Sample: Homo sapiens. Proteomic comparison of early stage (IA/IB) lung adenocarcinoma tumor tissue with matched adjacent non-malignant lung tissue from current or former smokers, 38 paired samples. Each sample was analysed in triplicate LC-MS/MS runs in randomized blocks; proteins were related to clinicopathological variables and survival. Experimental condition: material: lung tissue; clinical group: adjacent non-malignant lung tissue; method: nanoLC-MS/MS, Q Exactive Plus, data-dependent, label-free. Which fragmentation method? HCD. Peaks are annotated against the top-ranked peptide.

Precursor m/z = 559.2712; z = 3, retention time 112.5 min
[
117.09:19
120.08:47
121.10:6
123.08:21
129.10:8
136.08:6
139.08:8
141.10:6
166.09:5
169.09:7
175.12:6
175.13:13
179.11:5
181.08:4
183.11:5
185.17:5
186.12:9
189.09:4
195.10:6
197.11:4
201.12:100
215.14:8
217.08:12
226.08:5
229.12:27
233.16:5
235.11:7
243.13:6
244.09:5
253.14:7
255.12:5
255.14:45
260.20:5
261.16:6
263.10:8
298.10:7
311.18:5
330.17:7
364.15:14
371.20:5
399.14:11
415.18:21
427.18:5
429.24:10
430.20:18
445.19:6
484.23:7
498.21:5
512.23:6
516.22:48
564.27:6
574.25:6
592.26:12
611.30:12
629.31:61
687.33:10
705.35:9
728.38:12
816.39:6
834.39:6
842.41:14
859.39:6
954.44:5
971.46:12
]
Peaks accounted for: 255.14 y(2)+ +HV | 415.18 y(3)+ +C[+57.0215] | 516.22 y(4)+ +T | 629.31 y(5)+ +L | 728.38 y(6)+ +V | 842.41 y(7)+ +N | 971.46 y(8)+ +E | 229.12 b(2)+ +DL | 330.17 b(3)+ +T | 445.19 b(4)+ +D | 592.26 b(5)+ +F | 705.35 b(6)+ +L | 834.39 b(7)+ +E | 498.21 y(4)-H2O+ | 611.30 y(5)-H2O+ | 954.44 y(8)-NH3+ | 427.18 b(4)-H2O+ | 574.25 b(5)-H2O+ | 687.33 b(6)-H2O+ | 816.39 b(7)-H2O+ | 201.12 a(2)+ | 564.27 a(5)+ | 189.09 int(TD-CO) | 215.14 int(LT) | 217.08 int(TD) | 226.08 int(EN-H2O) | 233.16 int(FL-CO) | 235.11 int(DF-CO) | 243.13 int(LE) | 244.09 int(EN) | 261.16 int(FL) | 263.10 int(DF) | 298.10 int(C[+57.0215]H) | 364.15 int(TDF) | 399.14 int(TC[+57.0215]H) | 512.23 int(LTC[+57.0215]H) | 120.08 imm F
Best candidate: DLTDFLENVLTC[+57.0215]HV [firm, 99%]
Chemical formula: C73H114N18O25S
Precursor mass error: -0.3 ppm
Bond coverage: 11 of 13
Protein: Collagen alpha-3(VI) chain (COL6A3, P12111)
Position in protein: 2573-2586
Organism: Homo sapiens
Neutral mass: 1674.792 Da
Order not fixed by the main ion series: D1-L2, H13-V14